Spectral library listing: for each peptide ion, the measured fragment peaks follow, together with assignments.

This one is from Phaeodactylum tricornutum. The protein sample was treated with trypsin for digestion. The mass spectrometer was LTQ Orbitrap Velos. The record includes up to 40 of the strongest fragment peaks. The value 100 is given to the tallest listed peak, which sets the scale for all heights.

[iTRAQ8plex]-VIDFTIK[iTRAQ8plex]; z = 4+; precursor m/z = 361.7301
139.087	3	?
143.101	4	?
145.103	5	?
147.108	3	?
149.116	3	?
153.109	47	?
187.144	20	int(TI-CO)
201.123	3	int(ID-CO)
201.184	10	?
203.184	4	?
205.190	4	?
215.139	5	int(TI)
219.194	13	?
221.129	7	int(FT-CO)
221.194	5	?
223.201	4	?
226.161	3	y1++
229.118	14	int(ID)
231.113	3	int(FT-H2O)
235.108	25	int(DF-CO)
249.123	5	int(FT)
263.103	10	int(DF)
282.704	6	y2++
305.210	21	tag ion
346.140	11	int(DFT-H2O)
364.150	7	int(DFT)
376.283	7	a1+
403.275	3	?
404.278	81	b1+
431.229	3	?
440.755	3	?
450.314	4	?
451.315	100	y1+
455.269	3	y5-H2O++
459.224	5	?
517.362	10	b2+
564.399	24	y2+
632.389	36	b3+
665.446	13	y3+
779.457	9	b4+
Confidence: 0.99

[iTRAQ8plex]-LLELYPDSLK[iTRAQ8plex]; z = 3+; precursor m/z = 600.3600
102.055	4	immonium E
136.076	85	immonium Y
145.108	4	?
185.092	7	int(PD-CO)
201.184	8	?
213.087	17	int(PD)
219.194	9	?
233.129	5	?
243.134	5	int(LE)
282.108	6	int(PDS-H2O)
300.119	14	int(PDS)
305.210	9	tag ion
330.714	5	?
367.198	4	?
384.152	6	?
390.166	7	?
418.294	28	b1+
423.255	6	y5-H2O++
432.259	37	y5++
451.316	51	y1+
475.226	4	?
513.790	5	y6++
522.353	5	?
531.377	20	b2+
564.399	11	y2+
588.311	6	?
632.426	6	a3+
651.431	26	y3+
659.417	6	?
660.420	100	b3+
687.376	10	?
745.510	8	a4+
766.458	22	y4+
772.504	4	?
773.504	78	b4+
800.462	6	?
845.501	5	y5-H2O+
863.511	54	y5+
908.571	6	a5+
936.569	24	b5+
Confidence: 0.99

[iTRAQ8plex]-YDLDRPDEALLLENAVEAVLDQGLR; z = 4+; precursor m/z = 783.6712
102.055	9	immonium E
175.119	7	y1+
229.118	10	int(DL)
243.134	7	int(LE)
244.093	9	int(EN)
300.155	8	int(AVE)
345.225	8	y3+
357.177	9	int(LEN)
451.317	5	?
473.283	23	y4+
535.954	9	?
573.646	11	?
588.310	43	y5+
616.659	8	?
654.674	7	?
678.354	64	?
690.339	13	b9++
696.371	6	?
701.395	58	y6+
711.709	5	?
746.882	58	b10++
800.463	37	y7+
803.423	100	b11++
807.959	6	?
843.479	5	?
859.967	46	b12++
871.499	46	y8+
924.487	57	b13++
981.509	39	b14++
983.535	5	?
1000.544	72	y9+
1003.539	5	?
1007.483	5	?
1008.510	5	b15-NH3++
1017.027	57	b15++
1066.561	8	b16++
1099.611	22	y10+
1106.548	6	?
1131.083	7	b17++
1166.603	7	b18++
Confidence: 0.99

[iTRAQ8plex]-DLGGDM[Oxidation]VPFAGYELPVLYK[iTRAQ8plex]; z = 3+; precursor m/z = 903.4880
136.076	25	immonium Y
169.133	16	int(VP-CO)
193.097	6	int(GY-CO)
197.128	16	int(VP)
217.133	21	int(PF-CO)
219.194	10	?
221.092	5	int(GY)
223.201	6	?
245.128	13	int(PF)
293.112	7	int(YE)
305.210	5	tag ion
310.212	9	int(LPV)
316.165	15	int(PFA)
350.136	6	int(GYE)
373.187	13	int(PFAG)
420.237	10	b1+
451.316	31	y1+
455.217	14	?
462.294	15	y5++
504.751	10	?
508.256	11	?
533.322	7	b2+
553.276	6	?
614.378	33	y2+
662.329	6	?
665.292	17	int(PFAGYE)
690.839	5	?
727.464	25	y3+
762.391	15	b5+
826.529	6	y4+
909.427	31	b6+
923.584	85	y5+
944.496	12	b7-CH4SO+
980.499	12	a7+
1007.493	5	?
1008.495	100	b7+
1036.667	10	y6+
1252.613	11	b9+
1323.656	9	b10+
1380.675	14	b11+
Confidence: 0.99

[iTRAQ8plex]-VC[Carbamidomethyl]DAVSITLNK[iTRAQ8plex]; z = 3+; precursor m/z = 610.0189
141.094	9	?
143.100	9	?
145.109	9	?
147.109	9	?
163.098	9	?
173.129	19	?
187.144	27	int(IT-CO)
200.130	10	?
201.184	21	?
203.183	13	?
215.139	15	int(IT)
219.194	30	?
221.194	26	?
276.065	9	int(C[Carbamidomethyl]D)
284.161	21	int(SIT-H2O)
302.172	11	int(SIT)
305.210	20	tag ion
340.172	14	?
375.690	20	?
399.159	13	?
404.278	40	b1+
412.162	17	?
425.224	10	?
451.315	57	y1+
459.735	18	?
468.741	20	?
548.330	12	y2-NH3+
565.358	100	y2+
575.806	10	?
593.249	13	?
678.442	43	y3+
679.335	59	b3+
750.372	97	b4+
779.490	51	y4+
849.441	65	b5+
892.573	9	y5+
918.463	57	b6-H2O+
936.473	47	b6+
979.602	17	y6+
1132.593	17	b8-H2O+
Confidence: 0.99

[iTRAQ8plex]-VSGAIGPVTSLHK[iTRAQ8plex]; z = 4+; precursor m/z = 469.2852
127.087	6	int(GP-CO)
155.081	4	int(GP)
155.118	8	?
169.133	4	?
183.112	9	?
183.149	4	?
199.144	64	?
219.194	6	?
227.139	49	?
265.664	5	?
294.691	4	y2++
305.210	11	tag ion
310.188	5	?
330.182	4	?
362.558	13	y7+++
374.207	20	?
381.220	4	?
404.277	13	b1+
440.275	4	?
442.269	5	?
445.273	20	y5++
447.948	6	?
451.315	64	y1+
494.807	7	y6++
543.333	39	y7++
548.330	18	b3+
564.398	35	?
571.844	63	y8++
588.374	13	y2+
591.374	6	a4+
598.347	4	?
619.369	39	b4+
628.389	10	y9++
695.398	6	?
710.467	5	?
711.468	100	?
726.440	4	?
732.449	4	b5+
788.492	5	y4+
789.477	4	b6+
Confidence: 0.99